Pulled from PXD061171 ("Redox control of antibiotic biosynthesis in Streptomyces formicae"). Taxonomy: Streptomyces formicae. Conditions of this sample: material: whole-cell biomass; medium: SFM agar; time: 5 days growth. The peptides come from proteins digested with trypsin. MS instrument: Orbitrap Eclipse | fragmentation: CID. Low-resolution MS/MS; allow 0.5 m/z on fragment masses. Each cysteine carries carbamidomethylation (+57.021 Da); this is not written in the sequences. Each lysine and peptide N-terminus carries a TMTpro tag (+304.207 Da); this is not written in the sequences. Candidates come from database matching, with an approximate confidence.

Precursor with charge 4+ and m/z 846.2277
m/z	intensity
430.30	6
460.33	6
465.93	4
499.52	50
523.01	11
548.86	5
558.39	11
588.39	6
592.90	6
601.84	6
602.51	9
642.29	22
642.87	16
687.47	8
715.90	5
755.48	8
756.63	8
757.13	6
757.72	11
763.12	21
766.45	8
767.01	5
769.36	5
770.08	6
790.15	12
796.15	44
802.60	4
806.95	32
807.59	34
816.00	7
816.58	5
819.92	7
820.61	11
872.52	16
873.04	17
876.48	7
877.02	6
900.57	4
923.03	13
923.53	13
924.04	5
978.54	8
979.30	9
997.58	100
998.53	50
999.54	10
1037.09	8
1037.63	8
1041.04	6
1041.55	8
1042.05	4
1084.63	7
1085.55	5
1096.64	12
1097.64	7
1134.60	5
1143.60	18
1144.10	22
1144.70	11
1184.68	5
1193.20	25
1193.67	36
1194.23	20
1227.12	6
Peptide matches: {"LLASLGAGGASVETVLTEVNVVPGGVVQGEVR": "good"}
Theoretical neutral mass: 3380.8840 Da
Explained intensity: 45%
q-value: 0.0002
Measured neutral mass: 3380.882 Da
Order not fixed by the main ion series: L1-A3, S4-L5, G6-G9, S11-V12, E13-V15, E18-V19, N20-V21, G24-V26, G29-R32
Annotated peaks:
460.33  y(4)
499.52  y(10)^2+
523.01  b(9)^2+
548.86  y(11)^2+
558.39  b(10)^2+
588.39  y(5)
602.51  b(3)
687.47  y(6)
802.60  b(5)
819.92  y(16)^2+
872.52  b(16)^2+
876.48  y(17)^2+
900.57  y(9)
923.53  b(17)^2+
997.58  y(10)
998.53  y(10) iso1
1037.09  b(19)^2+
1041.04  y(20)^2+
1096.64  y(11)
1144.10  b(21)^2+
1193.67  b(22)^2+